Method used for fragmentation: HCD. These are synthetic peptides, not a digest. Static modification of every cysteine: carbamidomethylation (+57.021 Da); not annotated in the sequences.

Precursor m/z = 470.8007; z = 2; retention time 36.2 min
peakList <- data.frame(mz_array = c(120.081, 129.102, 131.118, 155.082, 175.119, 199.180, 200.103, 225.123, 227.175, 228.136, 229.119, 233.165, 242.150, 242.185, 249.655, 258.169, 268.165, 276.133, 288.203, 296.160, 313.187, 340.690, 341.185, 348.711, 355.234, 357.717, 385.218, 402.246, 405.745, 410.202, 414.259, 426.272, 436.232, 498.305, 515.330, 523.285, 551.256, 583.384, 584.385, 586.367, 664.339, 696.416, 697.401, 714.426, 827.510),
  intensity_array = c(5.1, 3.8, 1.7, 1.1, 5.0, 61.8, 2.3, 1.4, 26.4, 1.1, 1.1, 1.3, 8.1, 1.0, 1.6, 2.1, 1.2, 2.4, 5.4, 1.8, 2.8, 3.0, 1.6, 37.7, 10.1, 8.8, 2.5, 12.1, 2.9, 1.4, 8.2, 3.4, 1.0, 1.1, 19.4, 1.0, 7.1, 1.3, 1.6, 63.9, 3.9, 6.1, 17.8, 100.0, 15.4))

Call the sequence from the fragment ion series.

Precursor (2+) at m/z 470.8007: neutral mass 939.587 Da.

The y series goes from the C-terminus, and its starting value is water plus a proton (19.018):
y1 175.119: +156.101 = R
y2 288.203: +113.084 = L/I
y3 402.246: +114.043 = N
y4 515.330: +113.084 = L/I
y5 586.367: +71.037 = A
y6 714.426: +128.059 = Q
y7 827.510: +113.084 = L/I
Final y -> MH+: 113.08 = L/I

With a proton (1.007) as the starting point, the b ladder from the N-terminus reads:
b2 227.175: +226.168 = tentatively L/I + L/I
b3 355.234: +128.059 = Q
b4 426.272: +71.038 = A

Peptide: ILQALNIR | calculated mass: 939.587 Da. Note that the steps do not separate L from I.

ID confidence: 99%
Assigned peaks:
714.426 → y6
586.367 → y5
199.180 → a2
227.175 → b2
515.330 → y4
697.401 → y6-NH3
827.510 → y7
402.246 → y3
355.234 → b3
357.717 → y6²⁺
414.259 → y7²⁺
242.150 → internal-LQ
288.203 → y2
175.119 → y1
426.272 → b4
405.745 → y7-NH3²⁺
313.187 → internal-LQA
385.218 → y3-NH3
200.103 → internal-QA
258.169 → y4²⁺
249.655 → y4-NH3²⁺
228.136 → internal-LN
498.305 → y4-NH3